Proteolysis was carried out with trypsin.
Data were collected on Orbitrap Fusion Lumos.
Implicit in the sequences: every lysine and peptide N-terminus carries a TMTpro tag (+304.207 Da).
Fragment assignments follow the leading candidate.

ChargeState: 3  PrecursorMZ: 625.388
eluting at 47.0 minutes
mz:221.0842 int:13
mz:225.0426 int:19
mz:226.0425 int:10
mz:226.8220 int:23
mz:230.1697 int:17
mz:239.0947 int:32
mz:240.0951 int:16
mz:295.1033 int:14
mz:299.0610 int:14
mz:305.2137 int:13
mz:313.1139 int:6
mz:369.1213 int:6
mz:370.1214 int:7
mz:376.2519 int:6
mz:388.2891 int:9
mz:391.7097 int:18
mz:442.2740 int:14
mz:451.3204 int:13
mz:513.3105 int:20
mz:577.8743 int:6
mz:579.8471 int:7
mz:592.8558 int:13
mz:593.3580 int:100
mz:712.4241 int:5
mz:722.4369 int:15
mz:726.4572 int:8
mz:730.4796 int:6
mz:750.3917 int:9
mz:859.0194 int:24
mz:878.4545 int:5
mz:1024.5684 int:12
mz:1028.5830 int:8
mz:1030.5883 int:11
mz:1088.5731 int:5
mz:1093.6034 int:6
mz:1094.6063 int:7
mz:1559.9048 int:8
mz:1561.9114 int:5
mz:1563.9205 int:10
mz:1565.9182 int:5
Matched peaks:
| m/z | ion |
|---|---|
| 451.32 | y1 +K |
| 376.25 | b1 +A |
| 750.39 | b5 |
| 878.45 | b6 +Q |
| 712.42 | b8(2+) +LK |
| 305.21 | whole tag |
Peptide candidates: {"ASATDQLKK": 0.90}
Modifications: only the fixed ones
Chemical formula: C64[13C]21H147N15[15N]6O24
Calculated monoisotopic mass: 1873.1454 Da
Order taken from the database: S2-D5, L7-K8